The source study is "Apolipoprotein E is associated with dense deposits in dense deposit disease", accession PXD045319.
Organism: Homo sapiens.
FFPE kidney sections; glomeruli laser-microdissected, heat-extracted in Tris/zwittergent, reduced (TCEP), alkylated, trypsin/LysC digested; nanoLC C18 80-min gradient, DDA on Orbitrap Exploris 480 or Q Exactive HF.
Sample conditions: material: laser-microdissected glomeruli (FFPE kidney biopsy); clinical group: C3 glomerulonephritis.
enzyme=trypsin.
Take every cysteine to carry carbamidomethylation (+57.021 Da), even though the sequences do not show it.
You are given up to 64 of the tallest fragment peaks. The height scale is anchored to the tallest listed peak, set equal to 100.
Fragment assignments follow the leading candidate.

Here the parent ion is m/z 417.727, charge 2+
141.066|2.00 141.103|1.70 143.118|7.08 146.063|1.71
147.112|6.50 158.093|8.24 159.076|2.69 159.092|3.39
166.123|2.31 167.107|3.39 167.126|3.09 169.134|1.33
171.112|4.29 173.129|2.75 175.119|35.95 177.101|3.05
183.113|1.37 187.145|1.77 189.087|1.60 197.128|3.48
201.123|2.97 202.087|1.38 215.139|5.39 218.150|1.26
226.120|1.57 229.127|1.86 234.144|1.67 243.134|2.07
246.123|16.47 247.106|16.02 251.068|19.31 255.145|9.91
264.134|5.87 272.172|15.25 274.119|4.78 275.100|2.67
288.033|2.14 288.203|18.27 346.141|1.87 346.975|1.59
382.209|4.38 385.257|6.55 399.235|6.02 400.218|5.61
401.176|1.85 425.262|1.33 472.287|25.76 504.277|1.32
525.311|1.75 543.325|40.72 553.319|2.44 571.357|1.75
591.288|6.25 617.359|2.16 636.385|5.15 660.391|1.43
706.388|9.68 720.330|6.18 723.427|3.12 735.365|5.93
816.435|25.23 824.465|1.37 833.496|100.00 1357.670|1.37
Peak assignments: 175.12 y1 +R, 272.17 y2 +P, 385.26 y3 +L, 472.29 y4 +S, 543.33 y5 +A, 706.39 y6 +Y, 158.09 y1-NH3, 255.15 y2-NH3, 525.31 y5-H2O, 274.12 b2-H2O, 275.10 b2-NH3, 346.14 b3-NH3, 264.13 a2
Ranking:
1) QYASLPR [99%]
Mods: none | Chemical formula: C37H59N11O11 | Calculated mass: 833.4396 Da | Bonds covered: 6 of 6 | Taxon: Homo sapiens | Order taken from the database: none